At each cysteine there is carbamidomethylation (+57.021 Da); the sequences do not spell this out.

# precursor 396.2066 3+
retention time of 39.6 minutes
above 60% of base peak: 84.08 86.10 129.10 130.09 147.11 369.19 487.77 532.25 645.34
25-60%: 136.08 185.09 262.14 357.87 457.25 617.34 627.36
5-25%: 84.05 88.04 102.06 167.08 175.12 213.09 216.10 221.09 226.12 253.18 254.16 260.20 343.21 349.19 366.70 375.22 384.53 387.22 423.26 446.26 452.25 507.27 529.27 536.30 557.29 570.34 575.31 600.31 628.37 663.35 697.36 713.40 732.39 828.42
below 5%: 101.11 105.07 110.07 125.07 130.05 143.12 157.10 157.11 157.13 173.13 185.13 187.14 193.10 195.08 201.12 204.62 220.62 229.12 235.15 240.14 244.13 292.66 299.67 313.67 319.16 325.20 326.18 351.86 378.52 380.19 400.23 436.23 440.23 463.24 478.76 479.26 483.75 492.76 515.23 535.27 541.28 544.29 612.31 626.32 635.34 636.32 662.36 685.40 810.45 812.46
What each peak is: 147.11 (y1), 262.14 (y2), 375.22 (y3), 446.26 (y4), 575.31 (y5), 452.25 (y8++), 487.77 (y9++), 536.30 (y10++), 357.87 (y10+++), 213.09 (b2), 440.23 (b4), 220.62 (b4++), 541.28 (b5), 612.31 (b6), 463.24 (b9++), 129.10 (y1-H2O), 130.09 (y1-NH3), 244.13 (y2-H2O), 557.29 (y5-H2O), 478.76 (y9-H2O++), 195.08 (b2-H2O), 88.04 (a1), 185.09 (a2), 325.20 (PAR internal), 400.23 (ARTA internal), 626.32 (PARTAE internal), 84.05 (immonium E-H2O), 84.08 (immonium K-NH3), 86.10 (immonium L/I), 101.11 (immonium K), 102.06 (immonium E), 479.26 (y9-H2O++ iso1)
Assignment: DPARTAEALDK - very strong
PTMs: none | Chemical formula: C49H83N15O19 | Theoretical neutral mass: 1185.5990 Da | Error: -0.8 ppm | Matched intensity: 53% | Protein: Long-chain-fatty-acid--CoA ligase 1 (Acsl1, P41216) | Order taken from the database: none

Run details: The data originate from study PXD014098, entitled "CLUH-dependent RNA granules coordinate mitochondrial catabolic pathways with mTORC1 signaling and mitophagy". The origin of the sample is Mus musculus. Conditions of this sample: material: primary hepatocytes; genotype: liver-specific Cluh knockout. The digesting enzyme was trypsin. The mass spectrometer used was Q Exactive, with HCD as the fragmentation method.